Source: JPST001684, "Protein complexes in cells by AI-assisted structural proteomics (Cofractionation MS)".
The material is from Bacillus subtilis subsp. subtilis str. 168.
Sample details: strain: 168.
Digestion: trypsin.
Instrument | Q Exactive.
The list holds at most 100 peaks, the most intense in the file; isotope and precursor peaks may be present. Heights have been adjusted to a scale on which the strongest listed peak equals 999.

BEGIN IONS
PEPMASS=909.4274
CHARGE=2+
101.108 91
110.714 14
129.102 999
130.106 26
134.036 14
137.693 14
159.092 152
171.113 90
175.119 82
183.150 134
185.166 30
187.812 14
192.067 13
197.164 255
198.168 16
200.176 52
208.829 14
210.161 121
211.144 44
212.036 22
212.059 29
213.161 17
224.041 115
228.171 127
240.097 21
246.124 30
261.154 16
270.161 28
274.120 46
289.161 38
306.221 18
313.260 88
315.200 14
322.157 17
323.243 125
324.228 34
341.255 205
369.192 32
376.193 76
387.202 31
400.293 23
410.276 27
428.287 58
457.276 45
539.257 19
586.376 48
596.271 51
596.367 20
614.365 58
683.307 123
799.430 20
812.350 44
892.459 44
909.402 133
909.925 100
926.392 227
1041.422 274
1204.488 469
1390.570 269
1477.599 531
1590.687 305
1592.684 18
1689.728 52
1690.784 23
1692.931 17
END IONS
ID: KVISWYDNESGYSNR
Assignment confidence: 99%
Next best: none close
Mods: none; Matched intensity: 63%; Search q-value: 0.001; Neutral mass: 1816.840 Da; Residues whose order the peaks leave open: none
Labelled peaks: 101.11 (a1) | 159.09 (immonium W) | 175.12 (y1) | 185.17 (internal VI-CO) | 200.18 (a2) | 210.16 (b2-H2O) | 211.14 (b2-NH3) | 213.16 (internal VI) | 228.17 (b2) | 246.12 (internal SW-CO) | 274.12 (internal SW) | 289.16 (y2) | 313.26 (a3) | 323.24 (b3-H2O) | 324.23 (b3-NH3) | 341.26 (b3) | 369.19 (internal ISW-H2O) | 376.19 (y3) | 387.20 (internal ISW) | 400.29 (a4) | 410.28 (b4-H2O) | 428.29 (b4) | 539.26 (y4) | 596.27 (y5) | 614.37 (b5) | 683.31 (y6) | 812.35 (y7) | 892.46 (b7) | 926.39 (y8) | 1041.42 (y9) | 1204.49 (y10) | 1390.57 (y11) | 1477.60 (y12) | 1590.69 (y13) | 1689.73 (y14)